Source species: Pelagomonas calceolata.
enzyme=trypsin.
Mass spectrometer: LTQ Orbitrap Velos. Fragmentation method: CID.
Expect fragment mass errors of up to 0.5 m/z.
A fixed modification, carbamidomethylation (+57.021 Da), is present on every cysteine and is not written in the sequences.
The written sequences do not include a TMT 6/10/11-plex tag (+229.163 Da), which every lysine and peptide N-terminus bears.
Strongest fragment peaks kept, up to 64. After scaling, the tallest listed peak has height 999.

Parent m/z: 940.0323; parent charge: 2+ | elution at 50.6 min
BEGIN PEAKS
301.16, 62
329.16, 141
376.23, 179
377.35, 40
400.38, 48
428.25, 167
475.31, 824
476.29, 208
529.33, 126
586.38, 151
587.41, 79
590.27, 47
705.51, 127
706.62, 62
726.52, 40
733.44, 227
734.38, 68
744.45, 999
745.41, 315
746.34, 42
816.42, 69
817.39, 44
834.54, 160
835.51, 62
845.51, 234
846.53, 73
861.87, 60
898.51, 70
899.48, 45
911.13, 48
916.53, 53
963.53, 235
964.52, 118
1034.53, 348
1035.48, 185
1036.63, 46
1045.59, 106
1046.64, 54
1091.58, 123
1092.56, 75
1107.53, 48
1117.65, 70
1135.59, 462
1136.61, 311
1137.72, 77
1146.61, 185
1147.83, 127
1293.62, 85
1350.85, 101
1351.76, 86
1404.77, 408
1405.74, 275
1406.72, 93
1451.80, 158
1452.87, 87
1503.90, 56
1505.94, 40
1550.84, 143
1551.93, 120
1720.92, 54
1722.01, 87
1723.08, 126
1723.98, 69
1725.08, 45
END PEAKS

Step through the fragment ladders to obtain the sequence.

The precursor at m/z 940.0323, charge 2+, has a neutral mass of 1878.050 Da.

y series, C-terminal residue first, counted from water plus a proton (19.018):
y1 376.23: +357.21 = K(+229.16)
y2 475.31: +99.08 = V
y3 590.27: +114.96 = D
y5 744.45: +154.18 = possibly G + P (order not shown)
y6 845.51: +101.06 = T
y7 916.53: +71.02 = A
y8 1045.59: +129.06 = E
y9 1146.61: +101.02 = T
y10 1293.62: +147.01 = F
y11 1350.85: +57.23 = G
y12 1451.80: +100.95 = T
y13 1550.84: +99.04 = V
What is left from the last y ion to MH+: 328.22 = V with the terminal +229.16

Reading from the N-terminal end, the b series starts at a proton (1.007):
b1 329.16: +328.15 = V with the terminal +229.16
b2 428.25: +99.09 = V
b3 529.33: +101.08 = T
b4 586.38: +57.05 = G
b5 733.44: +147.06 = F
b6 834.54: +101.10 = T
b7 963.53: +128.99 = E
b8 1034.53: +71.00 = A
b9 1135.59: +101.06 = T
b? 1404.77: +269.18 = possibly L/I + R (order not shown)
b? 1503.90: +99.13 = V
How far from the last b ion to MH+ minus water? 357.15 = K(+229.16)

Together the steps give VVTGFTEAT(154.18 Da)DVK, with each open stretch written as its mass.

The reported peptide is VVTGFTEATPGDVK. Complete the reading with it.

The gap of 154.18 is PG, calculated 154.074.
Calculated mass 1878.050 Da; observed 1878.050 Da.

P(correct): 0.99
Interpreted peaks: 744.45 y5 | 475.31 y2 | 1135.59 b9 | 1404.77 b12 | 1034.53 b8 | 745.41 y5 M+1 | 1136.61 b9 M+1 | 1405.74 b12 M+1 | 963.53 b7 | 845.51 y6 | 733.44 b5 | 476.29 y2 M+1 | 1035.48 b8 M+1 | 1146.61 y9 | 376.23 y1 | 428.25 b2 | 834.54 b6 | 1451.80 y12 | 586.38 b4 | 1550.84 y13 | 329.16 b1 | 705.51 a5 | 529.33 b3 | 1551.93 y13 M+1 | 964.52 b7 M+1 | 1045.59 y8 | 1350.85 y11 | 1452.87 y12 M+1 | 1351.76 y11 M+1 | 1293.62 y10 | 846.53 y6 M+1 | 1117.65 b9-H2O | 898.51 y7-H2O | 816.42 b6-H2O | 734.38 b5 M+1 | 835.51 b6 M+1 | 301.16 a1 | 1503.90 b13 | 1046.64 y8 M+1 | 916.53 y7 | 400.38 a2 | 1107.53 a9 | 590.27 y3 | 817.39 b6-H2O M+1 | 377.35 y1 M+1